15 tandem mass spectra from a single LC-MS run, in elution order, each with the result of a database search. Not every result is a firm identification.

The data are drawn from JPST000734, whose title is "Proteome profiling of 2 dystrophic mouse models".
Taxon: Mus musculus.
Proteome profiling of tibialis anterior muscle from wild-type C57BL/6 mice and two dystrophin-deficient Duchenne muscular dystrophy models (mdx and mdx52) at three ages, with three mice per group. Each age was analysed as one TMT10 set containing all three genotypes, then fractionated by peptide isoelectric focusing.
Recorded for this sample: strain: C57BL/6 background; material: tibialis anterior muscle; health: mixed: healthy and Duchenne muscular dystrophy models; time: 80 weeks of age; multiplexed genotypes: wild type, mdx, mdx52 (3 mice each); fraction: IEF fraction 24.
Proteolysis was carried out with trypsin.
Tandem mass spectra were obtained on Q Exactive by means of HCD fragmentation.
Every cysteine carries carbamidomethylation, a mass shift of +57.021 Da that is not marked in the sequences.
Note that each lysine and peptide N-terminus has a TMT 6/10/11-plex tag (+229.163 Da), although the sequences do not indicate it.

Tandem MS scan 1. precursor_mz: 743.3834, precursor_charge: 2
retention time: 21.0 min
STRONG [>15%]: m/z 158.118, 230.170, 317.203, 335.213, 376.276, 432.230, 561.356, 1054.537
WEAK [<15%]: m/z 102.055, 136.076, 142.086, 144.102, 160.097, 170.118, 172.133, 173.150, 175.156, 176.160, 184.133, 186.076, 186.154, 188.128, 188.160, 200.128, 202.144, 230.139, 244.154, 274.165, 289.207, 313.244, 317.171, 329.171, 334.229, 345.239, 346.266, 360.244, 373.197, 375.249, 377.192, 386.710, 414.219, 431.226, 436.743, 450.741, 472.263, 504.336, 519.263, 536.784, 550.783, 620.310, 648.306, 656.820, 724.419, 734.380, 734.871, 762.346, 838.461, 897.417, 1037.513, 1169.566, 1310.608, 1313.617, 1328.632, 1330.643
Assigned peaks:
y1	376.28
y2	504.34
y3	561.36
y4	724.42
y5	838.46
y7	1054.54
y8	1169.57
b1	317.20
b2	432.23
b3	519.26
b4	648.31
b5	762.35
y7-NH3	1037.51
b2-H2O	414.22
a1	289.21
a4	620.31
precursor-H2O 2+	734.38
precursor-NH3 2+	734.87
E immonium	102.06
Y immonium	136.08
cleaved tag	230.17
Candidates, best first: {"SN[Deamidated]SENYGQK": "confident, 99%"}
Protein match: Cardiomyopathy-associated protein 5 (Cmya5, Q70KF4)

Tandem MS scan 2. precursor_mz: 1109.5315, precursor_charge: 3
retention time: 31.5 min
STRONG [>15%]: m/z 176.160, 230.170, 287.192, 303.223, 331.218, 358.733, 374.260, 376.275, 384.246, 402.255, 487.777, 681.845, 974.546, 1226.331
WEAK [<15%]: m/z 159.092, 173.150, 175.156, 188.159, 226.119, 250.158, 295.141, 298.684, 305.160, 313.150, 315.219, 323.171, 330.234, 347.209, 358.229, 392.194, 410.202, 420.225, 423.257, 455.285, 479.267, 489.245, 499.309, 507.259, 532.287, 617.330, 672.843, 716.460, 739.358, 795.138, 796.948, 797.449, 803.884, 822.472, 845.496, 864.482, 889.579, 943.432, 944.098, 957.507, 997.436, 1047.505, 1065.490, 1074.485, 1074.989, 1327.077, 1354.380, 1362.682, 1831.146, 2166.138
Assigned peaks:
y1	376.28
y3 2+	315.22
y4	716.46
y4 2+	358.73
y5	845.50
y5 2+	423.26
y6	974.55
y6 2+	487.78
y9	1362.68
y9 2+	681.85
y10 2+	739.36
y11 2+	803.88
y17 2+	1074.49
y24 3+	943.43
b1	331.22
b2	402.26
b3	499.31
y6-NH3 2+	479.27
y9-H2O 2+	672.84
y17-H2O 2+	1065.49
b2-H2O	384.25
a1	303.22
a2	374.26
int PQ	226.12
int PQS-H2O	295.14
int PQS	313.15
int PPQ	323.17
int PPQS	410.20
int PPPQ	420.23
int PPPQS	507.26
W immonium	159.09
cleaved tag	230.17
y17 2+ isotope	1074.99
Candidates, best first: {"TAPPPQSPSSPGSGQDEDWSDEESPRK": "confident, 99%"}
Protein match: Protein kinase C and casein kinase II substrate protein 3 (Pacsin3, Q99JB8); Termini: one end was not made by the enzyme

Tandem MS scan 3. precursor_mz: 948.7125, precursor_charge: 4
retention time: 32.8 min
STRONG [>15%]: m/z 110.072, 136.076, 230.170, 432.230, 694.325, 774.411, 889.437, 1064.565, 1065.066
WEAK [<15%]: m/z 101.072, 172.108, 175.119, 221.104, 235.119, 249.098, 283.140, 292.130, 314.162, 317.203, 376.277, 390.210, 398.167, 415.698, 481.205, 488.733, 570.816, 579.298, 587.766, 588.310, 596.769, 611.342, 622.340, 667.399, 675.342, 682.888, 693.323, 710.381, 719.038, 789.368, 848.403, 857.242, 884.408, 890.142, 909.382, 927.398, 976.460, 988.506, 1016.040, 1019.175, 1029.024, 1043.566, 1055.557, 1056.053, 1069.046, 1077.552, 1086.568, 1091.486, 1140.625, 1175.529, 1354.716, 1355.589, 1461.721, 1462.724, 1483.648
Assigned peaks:
y1	175.12
y3	390.21
y5	588.31
y6	675.34
y7	774.41
y8	889.44
y9	988.51
b1	317.20
b2	432.23
b3	579.30
b4	694.33
b6	848.40
b7	976.46
b8	1091.49
b10	1355.59
b11	1483.65
y17-NH3 2+	1029.02
int HP	235.12
int PGQ	283.14
int YQ	292.13
int DPGQ	398.17
int PPKD	667.40
Q immonium	101.07
H immonium	110.07
Y immonium	136.08
cleaved tag	230.17
Candidates, best first: {"SDFDPGQDTYQHPPKDSSGQ[Deamidated]RVDVSPTSQR selected as M+1": "possible, 55%", "SDFDPGQDTYQHPPKDSSGQRVDVSPTSQR selected as M+2": "unlikely, 25%", "SDFDPGQDTYQ[Deamidated]HPPKDSSGQRVDVSPTSQR selected as M+1": "unlikely, 5%"}
Protein match: Aconitate hydratase, mitochondrial (Aco2, Q99KI0)

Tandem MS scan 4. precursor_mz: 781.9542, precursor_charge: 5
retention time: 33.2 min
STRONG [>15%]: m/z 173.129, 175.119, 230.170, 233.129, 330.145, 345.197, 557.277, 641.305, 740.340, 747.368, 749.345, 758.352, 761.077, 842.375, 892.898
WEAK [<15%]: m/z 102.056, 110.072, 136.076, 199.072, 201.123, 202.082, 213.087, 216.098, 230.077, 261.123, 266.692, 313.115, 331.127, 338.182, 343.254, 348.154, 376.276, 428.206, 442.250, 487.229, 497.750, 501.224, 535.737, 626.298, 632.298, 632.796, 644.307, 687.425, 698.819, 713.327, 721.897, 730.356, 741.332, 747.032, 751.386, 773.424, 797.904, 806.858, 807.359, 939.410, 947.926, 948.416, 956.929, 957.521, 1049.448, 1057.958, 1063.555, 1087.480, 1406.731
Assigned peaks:
y1	175.12
y8 2+	497.75
y11 2+	641.31
y12 2+	698.82
y13 2+	749.35
y14 2+	806.86
y15 2+	842.38
y16 2+	892.90
y17 2+	956.93
y19 2+	1057.96
b1	345.20
b2	442.25
b3	557.28
b4	644.31
b5	758.35
y11-H2O 2+	632.30
y11-NH3 2+	632.80
y17-H2O 2+	947.93
y17-NH3 2+	948.42
y19-NH3 2+	1049.45
b4-H2O	626.30
b5-H2O	740.34
b5-NH3	741.33
b8-H2O	1087.48
a5	730.36
int SL-CO	173.13
int SL	201.12
int SN	202.08
int PD	213.09
int NT	216.10
int DN	230.08
int PY-CO	233.13
int PY	261.12
int DNT-H2O	313.12
int PYS-H2O	330.15
int DNT	331.13
int PYS	348.15
E immonium	102.06
H immonium	110.07
Y immonium	136.08
cleaved tag	230.17
y14 2+ isotope	807.36
Candidates, best first: {"DPDSNPYSLLDNTESDQTADTDASESHHSTNRR selected as M+1": "probable, 90%"}
Protein match: RNA-binding protein FXR1 (Fxr1, Q61584)

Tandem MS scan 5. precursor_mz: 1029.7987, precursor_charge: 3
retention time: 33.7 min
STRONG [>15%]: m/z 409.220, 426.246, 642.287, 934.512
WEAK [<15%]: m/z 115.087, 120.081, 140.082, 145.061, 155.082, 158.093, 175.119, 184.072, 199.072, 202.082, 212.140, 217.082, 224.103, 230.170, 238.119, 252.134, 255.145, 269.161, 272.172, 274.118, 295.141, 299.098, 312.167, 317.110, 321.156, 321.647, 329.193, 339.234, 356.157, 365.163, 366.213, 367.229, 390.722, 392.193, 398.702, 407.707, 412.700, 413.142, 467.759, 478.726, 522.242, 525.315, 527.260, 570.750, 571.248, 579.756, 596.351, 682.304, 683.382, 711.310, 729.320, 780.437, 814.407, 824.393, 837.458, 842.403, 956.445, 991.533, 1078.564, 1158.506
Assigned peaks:
y1	175.12
y2	272.17
y3	329.19
y4	426.25
y5	525.32
y6	596.35
y7	683.38
y8	780.44
y8 2+	390.72
y9	837.46
y10	934.51
y10 2+	467.76
y11	991.53
y12	1078.56
b1	367.23
b2	527.26
b3	642.29
b3 2+	321.65
b4	729.32
b4 2+	365.16
b5	842.40
b6	956.45
b6 2+	478.73
b7 2+	522.24
b8	1158.51
b8 2+	579.76
y1-NH3	158.09
y2-NH3	255.15
y3-NH3	312.17
y4-NH3	409.22
b4-H2O	711.31
b4-H2O 2+	356.16
b5-H2O	824.39
b5-H2O 2+	412.70
b8-H2O 2+	570.75
b8-NH3 2+	571.25
a1	339.23
a5	814.41
int GS	145.06
int GP	155.08
int NS-H2O	184.07
int SE-H2O	199.07
int NS	202.08
int SE	217.08
int PGP	252.13
int NSD-H2O	299.10
int NSD	317.11
F immonium	120.08
cleaved tag	230.17
Candidates, best first: {"HCDSINSDFGSESGGGGDSGPGPSAVPGPR selected as M+1": "confident, 99%"}
Protein match: Serine/threonine-protein kinase Nek9 (Nek9, Q8K1R7)

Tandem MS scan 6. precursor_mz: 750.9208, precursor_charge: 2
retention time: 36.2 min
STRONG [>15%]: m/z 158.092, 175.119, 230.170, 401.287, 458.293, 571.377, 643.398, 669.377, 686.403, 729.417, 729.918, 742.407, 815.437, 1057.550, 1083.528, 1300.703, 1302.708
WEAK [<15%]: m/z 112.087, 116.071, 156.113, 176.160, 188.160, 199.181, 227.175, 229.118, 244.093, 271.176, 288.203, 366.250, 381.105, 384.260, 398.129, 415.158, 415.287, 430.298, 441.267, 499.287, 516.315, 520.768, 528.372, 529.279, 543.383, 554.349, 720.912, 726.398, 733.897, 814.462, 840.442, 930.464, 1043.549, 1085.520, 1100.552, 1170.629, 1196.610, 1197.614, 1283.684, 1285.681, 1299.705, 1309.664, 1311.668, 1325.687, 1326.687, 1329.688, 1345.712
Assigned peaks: no ion series assigned
Candidates, best first: no peptide assigned

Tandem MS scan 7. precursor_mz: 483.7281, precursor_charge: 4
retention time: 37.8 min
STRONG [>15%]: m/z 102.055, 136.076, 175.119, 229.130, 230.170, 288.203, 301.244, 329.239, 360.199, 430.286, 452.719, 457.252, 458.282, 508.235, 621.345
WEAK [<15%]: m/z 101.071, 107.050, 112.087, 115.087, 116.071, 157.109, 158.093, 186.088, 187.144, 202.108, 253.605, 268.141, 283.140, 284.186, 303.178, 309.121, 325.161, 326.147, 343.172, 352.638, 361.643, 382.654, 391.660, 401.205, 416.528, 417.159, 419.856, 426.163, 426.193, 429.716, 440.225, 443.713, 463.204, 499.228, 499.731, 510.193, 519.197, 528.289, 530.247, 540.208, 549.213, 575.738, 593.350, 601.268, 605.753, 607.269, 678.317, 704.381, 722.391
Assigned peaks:
y1	175.12
y2	303.18
y3	360.20
y4	457.25
y4 2+	229.13
y5	528.29
y7 2+	391.66
y10 2+	549.21
y11 2+	605.75
b1	329.24
b2	458.28
b3	621.35
b4	722.39
y1-H2O	157.11
y1-NH3	158.09
y3-NH3	343.17
y4-NH3	440.23
y7-H2O 2+	382.65
y10-H2O 2+	540.21
b4-H2O	704.38
a1	301.24
a2	430.29
a3	593.35
int GQ	186.09
int PGQ	283.14
int TLGE	401.21
Q immonium	101.07
E immonium	102.06
R-NH3 immonium	112.09
Y immonium	136.08
cleaved tag	230.17
Candidates, best first: {"VEYTLGEESEAPGQR plus a calcium ion in place of two protons (+37.947 Da), site not determined": "probable, 90%"}
Protein match: Eukaryotic translation initiation factor 4 gamma 1 (Eif4g1, Q6NZJ6)

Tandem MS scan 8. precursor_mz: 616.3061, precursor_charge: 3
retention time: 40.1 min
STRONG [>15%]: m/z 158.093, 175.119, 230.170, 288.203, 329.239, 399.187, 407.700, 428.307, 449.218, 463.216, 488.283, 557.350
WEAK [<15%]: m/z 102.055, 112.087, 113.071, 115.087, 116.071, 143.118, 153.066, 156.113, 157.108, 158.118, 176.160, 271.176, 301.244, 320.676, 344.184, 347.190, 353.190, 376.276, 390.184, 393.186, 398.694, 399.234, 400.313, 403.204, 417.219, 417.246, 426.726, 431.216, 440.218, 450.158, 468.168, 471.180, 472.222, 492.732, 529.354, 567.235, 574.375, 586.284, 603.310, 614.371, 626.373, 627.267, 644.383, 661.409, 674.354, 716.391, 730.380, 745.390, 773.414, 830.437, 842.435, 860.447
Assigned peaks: no ion series assigned
Candidates, best first: none found

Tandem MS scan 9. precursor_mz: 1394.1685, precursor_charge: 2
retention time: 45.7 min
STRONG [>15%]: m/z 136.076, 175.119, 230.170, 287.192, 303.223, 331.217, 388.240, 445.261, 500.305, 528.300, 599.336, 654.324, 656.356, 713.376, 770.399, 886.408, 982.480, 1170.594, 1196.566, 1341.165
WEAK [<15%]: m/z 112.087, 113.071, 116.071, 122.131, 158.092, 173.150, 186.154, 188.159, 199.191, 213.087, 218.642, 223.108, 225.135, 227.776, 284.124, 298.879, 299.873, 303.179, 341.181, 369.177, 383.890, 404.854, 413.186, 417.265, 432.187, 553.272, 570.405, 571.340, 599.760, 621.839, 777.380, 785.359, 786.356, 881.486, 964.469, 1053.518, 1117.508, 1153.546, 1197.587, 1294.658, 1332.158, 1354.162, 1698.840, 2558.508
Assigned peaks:
y1	175.12
y2	303.18
y4	553.27
y5	654.32
y6	785.36
y7	886.41
b1	331.22
b2	388.24
b3	445.26
b7	777.38
b11	1117.51
y1-NH3	158.09
b4-CH4SO	528.30
b5-CH4SO	599.34
b6-CH4SO	656.36
b7-CH4SO	713.38
b8-CH4SO	770.40
b10-CH4SO	982.48
b11-CH4SO	1053.52
a1	303.22
a3	417.27
int PDA	284.12
R-NH3 immonium	112.09
Y immonium	136.08
cleaved tag	230.17
Candidates, best first: {"TGGM[Oxidation]AGGGPDALQ[Deamidated]TDGLRTMTSYQR": "likely, 65%", "TGGM[Oxidation]AGGGPDALQTDGLRTMTSYQR selected as M+1": "unlikely, 25%"}
Protein match: Synaptopodin-2 (Synpo2, Q91YE8)

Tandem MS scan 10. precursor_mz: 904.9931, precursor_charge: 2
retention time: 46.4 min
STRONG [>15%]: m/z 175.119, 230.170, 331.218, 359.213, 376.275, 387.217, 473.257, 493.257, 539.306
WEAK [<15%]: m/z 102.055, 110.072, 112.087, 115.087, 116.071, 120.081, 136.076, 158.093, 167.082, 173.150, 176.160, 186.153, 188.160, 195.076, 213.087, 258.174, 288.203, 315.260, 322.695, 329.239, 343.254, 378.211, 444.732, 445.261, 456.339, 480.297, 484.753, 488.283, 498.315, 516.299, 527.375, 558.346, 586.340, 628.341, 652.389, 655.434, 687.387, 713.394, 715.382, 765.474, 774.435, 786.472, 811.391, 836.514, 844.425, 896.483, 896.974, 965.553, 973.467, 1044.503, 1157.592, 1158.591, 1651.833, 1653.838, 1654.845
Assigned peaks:
y1	376.28
y2	539.31
y3	652.39
y4	765.47
y5	836.51
y6	965.55
b1	359.21
b2	473.26
b3	586.34
b4	715.38
b5	844.43
b6	973.47
b7	1044.50
b8	1157.59
a1	331.22
a2	445.26
a3	558.35
a4	687.39
precursor-NH3 2+	896.48
E immonium	102.06
cleaved tag	230.17
b8 isotope	1158.59
Candidates, best first: {"ENLEEEAIIM[Dioxidation]K": "probable, 90%"}
Protein match: NADH dehydrogenase [ubiquinone] 1 alpha subcomplex subunit 13 (Ndufa13, Q9ERS2)

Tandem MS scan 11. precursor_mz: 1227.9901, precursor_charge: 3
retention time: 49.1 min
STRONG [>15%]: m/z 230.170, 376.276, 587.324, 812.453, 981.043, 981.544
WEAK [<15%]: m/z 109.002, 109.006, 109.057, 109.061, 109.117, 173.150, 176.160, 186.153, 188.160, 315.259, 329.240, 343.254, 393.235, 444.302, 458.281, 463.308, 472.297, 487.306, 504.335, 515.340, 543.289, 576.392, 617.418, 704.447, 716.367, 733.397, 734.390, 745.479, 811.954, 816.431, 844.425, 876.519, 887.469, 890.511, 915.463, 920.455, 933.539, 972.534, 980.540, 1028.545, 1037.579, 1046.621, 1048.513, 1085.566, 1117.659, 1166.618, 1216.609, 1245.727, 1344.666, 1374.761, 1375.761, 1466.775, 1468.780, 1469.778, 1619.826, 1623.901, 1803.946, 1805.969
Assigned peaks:
y1	376.28
y2	504.34
y3	617.42
y4	704.45
y6	890.51
y7	1046.62
y13	1805.97
b1	343.25
b2	458.28
y2-NH3	487.31
a1	315.26
cleaved tag	230.17
Candidates, best first: {"IN[Deamidated]PVCPADLVIDHSIQVDFNRRADSLQK selected as M+2": "probable, 85%"}
Protein match: Cytoplasmic aconitate hydratase (Aco1, P28271)

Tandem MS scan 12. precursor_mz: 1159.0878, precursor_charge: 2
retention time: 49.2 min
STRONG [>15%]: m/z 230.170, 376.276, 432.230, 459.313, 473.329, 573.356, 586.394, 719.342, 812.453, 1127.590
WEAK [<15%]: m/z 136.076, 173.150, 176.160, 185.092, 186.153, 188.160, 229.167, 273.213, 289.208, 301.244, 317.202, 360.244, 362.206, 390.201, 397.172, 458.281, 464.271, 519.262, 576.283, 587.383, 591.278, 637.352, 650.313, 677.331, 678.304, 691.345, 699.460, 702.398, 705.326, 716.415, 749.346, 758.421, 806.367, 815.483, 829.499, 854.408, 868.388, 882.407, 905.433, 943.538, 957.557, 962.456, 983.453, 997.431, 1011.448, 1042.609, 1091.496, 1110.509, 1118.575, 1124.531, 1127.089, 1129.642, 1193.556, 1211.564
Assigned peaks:
y1	376.28
y3	637.35
b1	317.20
b2	432.23
b3	519.26
b4	576.28
b5	705.33
b6	868.39
b7	1011.45
b8	1124.53
b9	1211.56
y2-CH4SO	459.31
y3-CH4SO	573.36
y4-CH4SO	702.40
y5-CH4SO	815.48
y6-CH4SO	943.54
y7-CH4SO	1042.61
y8-CH4SO	1129.64
b9-H2O	1193.56
a1	289.21
a5	677.33
a7	983.45
precursor-CH4SO 2+	1127.09
Y immonium	136.08
cleaved tag	230.17
precursor-CH4SO 2+ isotope	1127.59
Candidates, best first: {"SDSGEYE[Methyl]LSVQIENM[Oxidation]K": "possible, 45%", "SDSGE[Methyl]YELSVQIENM[Oxidation]K": "possible, 45%"}
Protein match: Myosin-binding protein C, fast-type (Mybpc2, Q5XKE0)

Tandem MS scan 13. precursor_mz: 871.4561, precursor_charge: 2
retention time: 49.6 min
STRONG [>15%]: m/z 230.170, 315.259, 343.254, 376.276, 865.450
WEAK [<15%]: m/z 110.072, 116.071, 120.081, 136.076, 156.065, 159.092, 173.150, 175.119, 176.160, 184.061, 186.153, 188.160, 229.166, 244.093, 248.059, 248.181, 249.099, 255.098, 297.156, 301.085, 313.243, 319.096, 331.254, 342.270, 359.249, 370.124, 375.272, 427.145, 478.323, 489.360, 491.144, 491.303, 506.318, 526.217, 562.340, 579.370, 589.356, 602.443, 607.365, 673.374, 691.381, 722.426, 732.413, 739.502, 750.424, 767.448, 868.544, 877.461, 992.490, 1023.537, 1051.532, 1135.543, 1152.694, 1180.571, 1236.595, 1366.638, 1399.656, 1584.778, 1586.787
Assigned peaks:
y1	376.28
y2	491.30
y3	562.34
y4	691.38
y5	877.46
y6	992.49
y7	1135.54
y8	1236.60
y9	1399.66
b1	343.25
b2	506.32
b3	607.37
b4	750.42
b5	865.45
b6	1051.53
b7	1180.57
b9	1366.64
y1-NH3	359.25
y4-H2O	673.37
b3-H2O	589.36
b4-H2O	732.41
a1	315.26
a2	478.32
a3	579.37
a4	722.43
a6	1023.54
Y immonium	136.08
W immonium	159.09
cleaved tag	230.17
Candidates, best first: {"LYTE[Methyl]DWEADK": "probable, 90%"}

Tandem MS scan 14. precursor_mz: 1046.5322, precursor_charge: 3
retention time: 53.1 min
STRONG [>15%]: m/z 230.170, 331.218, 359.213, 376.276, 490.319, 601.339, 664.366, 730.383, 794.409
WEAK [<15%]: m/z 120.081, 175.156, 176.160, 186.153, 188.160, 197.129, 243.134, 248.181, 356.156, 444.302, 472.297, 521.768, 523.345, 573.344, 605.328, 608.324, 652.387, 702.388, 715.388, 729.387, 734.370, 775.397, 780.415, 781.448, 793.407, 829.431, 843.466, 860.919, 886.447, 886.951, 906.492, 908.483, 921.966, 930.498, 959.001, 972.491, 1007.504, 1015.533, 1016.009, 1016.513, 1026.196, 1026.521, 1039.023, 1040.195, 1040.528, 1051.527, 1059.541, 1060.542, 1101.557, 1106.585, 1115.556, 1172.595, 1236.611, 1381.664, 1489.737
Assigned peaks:
y1	376.28
y2	490.32
b1	359.21
b2	472.30
b3	601.34
b4	730.38
b5	843.47
b6	930.50
b7	1059.54
b8 2+	608.32
b10 2+	729.39
b12 2+	829.43
b14 2+	886.45
b15 2+	921.97
b16 2+	972.49
b17 2+	1016.01
b23 2+	1381.66
a1	331.22
a2	444.30
a3	573.34
a4	702.39
precursor-H2O 3+	1040.53
int LE	243.13
cleaved tag	230.17
b14 2+ isotope	886.95
b17 2+ isotope	1016.51
Candidates, best first: {"ELEEISERLEEAGGATSVQ[Deamidated]IEM[Oxidation]NK": "likely, 65%", "ELEEISERLEEAGGATSVQIEM[Oxidation]N[Deamidated]K": "unlikely, 15%", "ELEEISERLEEAGGATSVQIEM[Oxidation]NK selected as M+1": "unlikely, 15%"}

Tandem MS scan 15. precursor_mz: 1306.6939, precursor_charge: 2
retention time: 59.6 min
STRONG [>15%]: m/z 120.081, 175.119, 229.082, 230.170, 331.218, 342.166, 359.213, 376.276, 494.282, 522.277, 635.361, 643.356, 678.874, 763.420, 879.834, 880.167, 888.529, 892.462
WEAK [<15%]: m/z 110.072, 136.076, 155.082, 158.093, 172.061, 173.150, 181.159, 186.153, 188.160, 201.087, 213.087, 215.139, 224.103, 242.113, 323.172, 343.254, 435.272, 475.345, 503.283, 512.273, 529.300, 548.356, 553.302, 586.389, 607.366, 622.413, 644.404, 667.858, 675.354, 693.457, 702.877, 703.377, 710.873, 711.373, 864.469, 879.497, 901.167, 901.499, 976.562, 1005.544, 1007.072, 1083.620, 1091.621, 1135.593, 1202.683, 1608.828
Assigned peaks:
y1	175.12
y3	435.27
y4	548.36
y8	888.53
y11	1202.68
b1	359.21
b2	522.28
b3	635.36
b4	763.42
b5	892.46
b6	1005.54
y1-NH3	158.09
a1	331.22
a2	494.28
a3	607.37
a5	864.47
int PG	155.08
int SPG-H2O	224.10
int SPG	242.11
F immonium	120.08
Y immonium	136.08
cleaved tag	230.17
Candidates, best first: {"EYIQEIEFENLSPGSVIIFR": "confident, 99%"}
Protein match: Glycogen debranching enzyme (Agl, F8VPN4); Termini: one end was not made by the enzyme